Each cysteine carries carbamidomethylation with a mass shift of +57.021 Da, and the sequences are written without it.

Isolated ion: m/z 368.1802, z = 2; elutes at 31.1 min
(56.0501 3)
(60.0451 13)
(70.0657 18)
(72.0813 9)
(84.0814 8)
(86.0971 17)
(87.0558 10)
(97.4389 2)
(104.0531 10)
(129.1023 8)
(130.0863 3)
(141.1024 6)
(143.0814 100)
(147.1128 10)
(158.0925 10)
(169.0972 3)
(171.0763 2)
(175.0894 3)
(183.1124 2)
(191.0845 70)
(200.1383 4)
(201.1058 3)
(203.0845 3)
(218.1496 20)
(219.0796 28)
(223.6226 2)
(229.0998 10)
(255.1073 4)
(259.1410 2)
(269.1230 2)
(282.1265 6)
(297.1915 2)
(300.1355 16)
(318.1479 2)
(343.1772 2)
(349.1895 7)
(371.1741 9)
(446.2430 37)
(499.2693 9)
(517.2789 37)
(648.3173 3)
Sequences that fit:
* SMAPMAK	almost certain, 99%
Modified residues: none
Chemical formula: C30H54N8O9S2
Monoisotopic mass: 734.3455 Da
Precursor mass error: +0.4 ppm
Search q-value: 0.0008
Measured neutral mass: 734.346 Da
Ions assigned:
- 191.0845: a2+
- 446.2430: y4+
- 517.2789: y5+
- 219.0796: b2+
- 218.1496: y2+
- 70.0657: immonium P
- 300.1355: int MAP
- 60.0451: a1+
- 147.1128: y1+
- 104.0531: immonium M
- 229.0998: int PM
- 371.1741: int APMA
- 129.1023: y1-H2O+
- 84.0814: immonium K-NH3
- 349.1895: y3+
- 141.1024: int AP-CO
- 200.1383: y2-H2O+
- 175.0894: int MA-CO
- 169.0972: int AP
- 130.0863: y1-NH3+
- 203.0845: int MA
- 201.1058: int PM-CO
- 648.3173: y6+
- 223.6226: y4++
- 259.1410: y5++

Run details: Enzyme: trypsin. Spectra from Q Exactive Plus.